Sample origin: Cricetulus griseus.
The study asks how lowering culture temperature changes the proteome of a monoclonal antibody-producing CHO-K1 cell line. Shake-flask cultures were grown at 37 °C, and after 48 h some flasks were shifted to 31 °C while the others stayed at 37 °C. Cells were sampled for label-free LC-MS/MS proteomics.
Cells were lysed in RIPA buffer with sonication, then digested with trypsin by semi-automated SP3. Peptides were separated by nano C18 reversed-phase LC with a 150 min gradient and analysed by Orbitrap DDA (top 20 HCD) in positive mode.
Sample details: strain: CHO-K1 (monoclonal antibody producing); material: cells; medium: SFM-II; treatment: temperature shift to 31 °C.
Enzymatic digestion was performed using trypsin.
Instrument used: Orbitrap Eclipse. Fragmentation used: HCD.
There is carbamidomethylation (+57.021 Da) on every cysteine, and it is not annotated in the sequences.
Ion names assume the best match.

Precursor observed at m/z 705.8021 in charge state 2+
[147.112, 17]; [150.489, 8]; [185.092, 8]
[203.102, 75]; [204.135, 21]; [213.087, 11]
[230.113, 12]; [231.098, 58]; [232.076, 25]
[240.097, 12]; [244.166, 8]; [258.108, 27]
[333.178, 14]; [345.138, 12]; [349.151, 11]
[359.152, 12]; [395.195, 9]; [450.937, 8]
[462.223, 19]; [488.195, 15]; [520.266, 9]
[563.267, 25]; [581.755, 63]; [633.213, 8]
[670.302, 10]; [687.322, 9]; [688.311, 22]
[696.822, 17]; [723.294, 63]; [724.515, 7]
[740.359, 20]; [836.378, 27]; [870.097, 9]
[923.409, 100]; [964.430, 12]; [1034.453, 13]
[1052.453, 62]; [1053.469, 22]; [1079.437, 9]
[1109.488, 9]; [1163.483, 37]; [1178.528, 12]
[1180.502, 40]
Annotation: 147.112 -> y1 +K, 204.135 -> y2 +G, 333.178 -> y3 +E, 462.223 -> y4 +E, 563.267 -> y5 +T, 723.294 -> y6 +C, 836.378 -> y7 +L, 923.409 -> y8 +S, 1052.453 -> y9 +E, 1180.502 -> y10 +Q, 231.098 -> b2 +TE, 359.152 -> b3 +Q, 488.195 -> b4 +E, 688.311 -> b6 +SL, 1034.453 -> y9-H2O, 1163.483 -> y10-NH3, 581.755 -> y10-H2O++, 213.087 -> b2-H2O, 670.302 -> b6-H2O, 203.102 -> a2, 230.113 -> int(EQ-CO), 240.097 -> int(EQ-H2O), 258.108 -> int(EQ), 345.138 -> int(QES)
Peptide: TEQESLCTEEGK (secure, 99%)
Elemental formula: C55H91N15O26S | Explained intensity: 78% | Bonds covered: 10 of 11 | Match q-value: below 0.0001 | Protein: Nuclear autoantigenic sperm protein (Nasp, A0A8C2QDE0) | Location: 229-240 | Species: Cricetulus griseus